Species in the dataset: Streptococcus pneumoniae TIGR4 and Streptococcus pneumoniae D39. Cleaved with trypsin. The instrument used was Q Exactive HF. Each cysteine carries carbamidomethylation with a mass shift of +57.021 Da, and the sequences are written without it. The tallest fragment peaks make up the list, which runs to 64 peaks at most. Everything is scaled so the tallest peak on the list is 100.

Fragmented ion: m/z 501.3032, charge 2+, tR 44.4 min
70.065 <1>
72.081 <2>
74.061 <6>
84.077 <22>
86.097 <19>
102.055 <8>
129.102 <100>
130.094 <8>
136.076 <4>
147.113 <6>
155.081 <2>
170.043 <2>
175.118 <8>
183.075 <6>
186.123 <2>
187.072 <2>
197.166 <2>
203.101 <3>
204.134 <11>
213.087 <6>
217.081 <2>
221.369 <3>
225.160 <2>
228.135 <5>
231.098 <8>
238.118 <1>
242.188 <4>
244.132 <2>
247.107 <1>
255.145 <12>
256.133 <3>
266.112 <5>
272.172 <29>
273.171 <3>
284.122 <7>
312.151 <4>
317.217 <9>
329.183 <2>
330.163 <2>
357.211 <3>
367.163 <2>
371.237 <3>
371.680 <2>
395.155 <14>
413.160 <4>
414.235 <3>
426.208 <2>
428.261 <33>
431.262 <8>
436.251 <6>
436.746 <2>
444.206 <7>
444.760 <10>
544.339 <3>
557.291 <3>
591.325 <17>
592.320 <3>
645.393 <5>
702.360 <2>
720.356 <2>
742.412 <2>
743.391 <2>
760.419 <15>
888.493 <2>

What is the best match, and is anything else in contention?
LKDTLNLGK (confidence 0.99)

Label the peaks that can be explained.
imm T	74.061
imm L/I	86.097
y(1)-H2O	129.102
y(1)	147.113
y(2)-H2O	186.123
y(2)	204.134
b(2)-NH3	225.160
b(2)	242.188
y(3)	317.217
int. TLN	329.183
int. DTL	330.163
b(3)	357.211
y(4)-NH3	414.235
y(4)	431.262
y(8)-NH3²⁺	436.251
int. DTLN	444.206
y(8)²⁺	444.760
y(5)	544.339
y(6)	645.393
y(7)-H2O	742.412
y(7)-NH3	743.391
y(7)	760.419

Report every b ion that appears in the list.
b2 and b3.

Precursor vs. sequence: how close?
The calculated m/z is 501.3031, so the error is +0.2 ppm.